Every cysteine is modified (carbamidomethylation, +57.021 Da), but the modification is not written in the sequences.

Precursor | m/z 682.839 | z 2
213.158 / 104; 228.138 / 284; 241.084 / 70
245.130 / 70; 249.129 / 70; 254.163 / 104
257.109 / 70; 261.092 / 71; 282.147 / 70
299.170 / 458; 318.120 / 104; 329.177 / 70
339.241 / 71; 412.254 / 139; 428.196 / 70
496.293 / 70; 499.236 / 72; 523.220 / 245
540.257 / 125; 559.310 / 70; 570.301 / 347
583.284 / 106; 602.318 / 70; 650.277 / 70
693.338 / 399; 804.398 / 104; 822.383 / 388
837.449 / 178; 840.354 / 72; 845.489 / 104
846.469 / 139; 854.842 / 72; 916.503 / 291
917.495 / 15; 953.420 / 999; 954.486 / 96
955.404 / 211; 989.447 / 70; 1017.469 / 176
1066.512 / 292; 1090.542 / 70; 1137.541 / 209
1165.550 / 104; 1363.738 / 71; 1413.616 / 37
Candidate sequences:
#1 GAVAIMEGISTCR [0.99]
Chemical formula: C55H97N17O19S2
Matched intensity: 52%
Bond coverage: 6 of 12
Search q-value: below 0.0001
Observed mass: 1363.663 Da
Marked peaks:
* 523.22 = y4
* 693.34 = y6 +GI
* 822.38 = y7 +E
* 953.42 = y8 +M
* 1066.51 = y9 +I
* 1137.54 = y10 +A
* 228.14 = b3 +GAV
* 299.17 = b4 +A
* 412.25 = b5 +I
* 318.12 = y2-NH3
* 245.13 = int IM
* 261.09 = int ME

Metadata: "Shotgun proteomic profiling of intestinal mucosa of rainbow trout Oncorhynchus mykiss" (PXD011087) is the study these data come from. Origin (species): Oncorhynchus mykiss. Recorded for this sample: material: posterior intestinal mucosa; treatment: mock exposure (sterile tryptic soya broth); time: 3 days post exposure; extract: FASP tryptic digest. The protein sample was treated with trypsin for digestion. Mass spectrometer: TripleTOF 5600.